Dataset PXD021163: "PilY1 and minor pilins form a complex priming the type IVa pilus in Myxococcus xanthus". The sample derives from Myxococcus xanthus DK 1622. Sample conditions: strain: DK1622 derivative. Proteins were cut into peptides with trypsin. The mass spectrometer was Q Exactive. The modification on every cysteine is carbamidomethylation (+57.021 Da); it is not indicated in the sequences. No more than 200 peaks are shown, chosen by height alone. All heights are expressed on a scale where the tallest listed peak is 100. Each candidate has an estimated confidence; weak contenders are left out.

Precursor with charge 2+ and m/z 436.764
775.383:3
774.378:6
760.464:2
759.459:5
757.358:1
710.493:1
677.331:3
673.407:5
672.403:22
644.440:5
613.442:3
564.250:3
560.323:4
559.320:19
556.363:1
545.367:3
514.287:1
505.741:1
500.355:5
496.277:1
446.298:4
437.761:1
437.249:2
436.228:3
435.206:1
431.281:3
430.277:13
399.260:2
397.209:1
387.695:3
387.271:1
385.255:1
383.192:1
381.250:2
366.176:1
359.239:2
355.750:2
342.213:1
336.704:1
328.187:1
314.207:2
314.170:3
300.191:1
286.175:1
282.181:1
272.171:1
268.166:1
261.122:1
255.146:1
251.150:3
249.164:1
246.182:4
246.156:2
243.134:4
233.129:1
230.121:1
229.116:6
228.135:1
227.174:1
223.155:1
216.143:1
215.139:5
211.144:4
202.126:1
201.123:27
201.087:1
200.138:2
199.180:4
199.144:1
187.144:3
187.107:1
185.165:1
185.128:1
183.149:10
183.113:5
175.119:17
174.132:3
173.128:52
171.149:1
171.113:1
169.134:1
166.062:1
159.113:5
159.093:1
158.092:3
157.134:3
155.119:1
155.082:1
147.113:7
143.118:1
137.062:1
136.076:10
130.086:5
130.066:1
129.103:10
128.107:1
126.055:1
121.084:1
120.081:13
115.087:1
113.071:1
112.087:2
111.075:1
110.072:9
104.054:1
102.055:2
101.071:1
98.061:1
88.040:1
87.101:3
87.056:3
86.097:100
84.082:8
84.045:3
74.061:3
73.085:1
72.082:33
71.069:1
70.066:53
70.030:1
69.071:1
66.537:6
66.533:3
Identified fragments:
- 175.119: y(1)+
- 246.156: y(2)+
- 359.239: y(3)+
- 430.277: y(4)+
- 559.320: y(5)+
- 672.403: y(6)+
- 336.704: y(6)++
- 201.123: b(2)+
- 314.207: b(3)+
- 514.287: b(5)+
- 158.092: y(1)-NH3+
- 342.213: y(3)-NH3+
- 183.113: b(2)-H2O+
- 496.277: b(5)-H2O+
- 173.128: a(2)+
- 157.134: internal AL-CO
- 185.128: internal AL
- 199.180: internal LL-CO
- 201.087: internal EA
- 215.139: internal LE-CO
- 227.174: internal LL
- 243.134: internal LE
- 314.170: internal LEA
- 84.045: imm E-H2O
- 86.097: imm L/I
- 102.055: imm E
- 112.087: imm R-NH3
- 87.101: imm L/I M+1
- 174.132: a(2)+ M+1
- 202.126: b(2)+ M+1
- 216.143: internal LE-CO M+1
- 431.281: y(4)+ M+1
- 560.323: y(5)+ M+1
- 673.407: y(6)+ M+1
Sequence: SLLEALAR, firm
Modified residues: none
Formula: C38H69N11O12
Share of listed intensity explained: 51%
Bond coverage: 6 of 7
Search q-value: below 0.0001
Protein: DNA mismatch repair protein MutL (mutL, Q1D568)
Position in protein: 537-544
Likely also present: LDVVSLVK, 2+, precursor 436.78. Ions: y(1)+ 147.113, b(2)+ 229.116, y(2)+ 246.182, b(3)+ 328.187, y(4)+ 446.298, y(5)+ 545.367, y(7)+ 759.459